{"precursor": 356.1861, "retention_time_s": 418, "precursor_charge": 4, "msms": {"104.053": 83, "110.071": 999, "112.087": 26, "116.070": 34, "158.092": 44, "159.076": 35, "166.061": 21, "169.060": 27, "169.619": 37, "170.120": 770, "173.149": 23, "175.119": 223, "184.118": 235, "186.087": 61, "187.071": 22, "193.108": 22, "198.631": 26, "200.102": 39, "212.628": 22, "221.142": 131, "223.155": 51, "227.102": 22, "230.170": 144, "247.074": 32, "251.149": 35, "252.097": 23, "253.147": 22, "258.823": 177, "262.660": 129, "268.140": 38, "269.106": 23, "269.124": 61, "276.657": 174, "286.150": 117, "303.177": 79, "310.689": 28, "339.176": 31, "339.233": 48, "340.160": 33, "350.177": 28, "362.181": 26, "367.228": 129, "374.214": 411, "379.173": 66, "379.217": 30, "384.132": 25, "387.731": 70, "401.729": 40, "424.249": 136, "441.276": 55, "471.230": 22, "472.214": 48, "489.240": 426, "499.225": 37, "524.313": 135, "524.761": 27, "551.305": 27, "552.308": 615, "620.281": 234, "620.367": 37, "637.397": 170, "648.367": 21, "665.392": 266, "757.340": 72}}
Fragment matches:
175.119  y1
303.177  y2
374.214  y3
489.240  y4
620.281  y5
757.340  y6
379.173  y6 2+
367.228  b1
184.118  b1 2+
424.249  b2
212.628  b2 2+
552.308  b3
276.657  b3 2+
665.392  b4
401.729  b5 2+
524.761  b7 2+
350.177  b7 3+
158.092  y1-NH3
286.150  y2-NH3
471.230  y4-H2O
472.214  y4-NH3
648.367  b4-NH3
339.233  a1
524.313  a3
637.397  a4
159.076  int. N[+0.9840]A-CO
186.087  int. GQ
187.071  int. N[+0.9840]A
200.102  int. AQ
223.155  int. LH-CO
247.074  int. MN[+0.9840]
251.149  int. LH
269.106  int. HM
384.132  int. HMN[+0.9840]
104.053  immonium M
110.071  immonium H
112.087  immonium R-NH3
230.170  whole tag
Candidates, best first:
#1 [+229.1629]-HGQLHMN[+0.9840]AQR: 0.99
Molecular formula: C56[13C]4H97N20[15N]O17S
Monoisotopic mass: 1420.7197 Da
Precursor mass error: -3.1 ppm
Matched intensity: 73%
Bond coverage: 9 of 9
Protein match: UTP--glucose-1-phosphate uridylyltransferase (CTHT_0053750, G0SBJ0)
Residues: 508-517

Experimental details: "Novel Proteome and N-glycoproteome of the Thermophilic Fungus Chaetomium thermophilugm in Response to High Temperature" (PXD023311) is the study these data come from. The sample was prepared from Thermochaetoides thermophila. Sample details: strain: CGMCC 3.17990; material: mycelium; medium: CCM medium; time: 3 days growth; temperature: 30, 50 and 55 °C mixed in one TMT set; fraction: 17. Protein cleavage by trypsin. Data were collected with HCD fragmentation on Q Exactive Plus.